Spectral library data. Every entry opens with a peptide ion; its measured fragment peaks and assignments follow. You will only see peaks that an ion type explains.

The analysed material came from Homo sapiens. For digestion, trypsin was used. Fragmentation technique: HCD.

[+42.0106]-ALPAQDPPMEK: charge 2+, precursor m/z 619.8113
129.102;2 y1-H2O
130.087;1 y1-NH3
141.103;8 internal-PA-CO
147.113;3 y1
169.097;12 internal-PA
211.145;1 internal-LP
227.140;2 b2
244.093;2 internal-QD
276.155;2 y2
297.157;15 internal-PAQ
315.130;2 internal-AQD
324.194;2 b3
412.184;61 internal-PAQD
504.250;4 y4
506.742;21 y9++
583.292;6 y5-H2O
601.303;100 y5
716.329;5 y6
844.395;8 y7
915.426;5 y8
1012.479;15 y9
How sure: 99%